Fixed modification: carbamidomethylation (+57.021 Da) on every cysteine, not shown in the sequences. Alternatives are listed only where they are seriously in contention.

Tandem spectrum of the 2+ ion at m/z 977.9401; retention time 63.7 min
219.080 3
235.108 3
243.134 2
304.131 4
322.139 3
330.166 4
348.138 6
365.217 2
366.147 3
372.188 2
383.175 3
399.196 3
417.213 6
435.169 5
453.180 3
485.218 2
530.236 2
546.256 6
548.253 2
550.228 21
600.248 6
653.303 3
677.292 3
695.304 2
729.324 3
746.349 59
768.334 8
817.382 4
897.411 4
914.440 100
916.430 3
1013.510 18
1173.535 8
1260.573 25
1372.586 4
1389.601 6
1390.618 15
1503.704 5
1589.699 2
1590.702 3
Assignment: MSFSLESCVPAPVCQDK
Match confidence: almost certain
Mods: only the fixed ones; Molecular formula: C82H131N21O28S3; Error: +1.1 ppm; Share of listed intensity explained: 83%; Backbone bonds with an ion: 11 of 16; Observed mass: 1953.866 Da; Residues the ladder does not order: M1-S2, P12-V13, C14-K17
Fragment annotation: y8 = 914.440, y6 = 746.349, y11 = 1260.573, y4 = 550.228, y9 = 1013.510, y10 = 1173.535, y12 = 1389.601, b3-H2O = 348.138, b4-H2O = 435.169, y7 = 817.382, internal SFS-H2O = 304.131, internal SLE = 330.166, y12-NH3 = 1372.586, y8-NH3 = 897.411, b2 = 219.080, y6-NH3 = 729.324, b3 = 366.147, internal SF = 235.108, internal SFS = 322.139, b4 = 453.180, b6-H2O = 677.292, internal PAPVCQ = 653.303, internal PVCQ = 485.218, b5-H2O = 548.253, y3-H2O = 372.188, internal VPAP = 365.217, internal LE = 243.134, b6 = 695.304

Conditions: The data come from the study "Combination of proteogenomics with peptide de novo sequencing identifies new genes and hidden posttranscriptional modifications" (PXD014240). Organism: Sordaria macrospora. Conditions of this sample: strain: R19027 (wild type); genotype: wild type; genome: PRJNA391581; material: mycelium; time: 7 days; medium: BMM liquid medium; method: trypsin digestion, pH 8. Enzyme used for proteolysis: trypsin.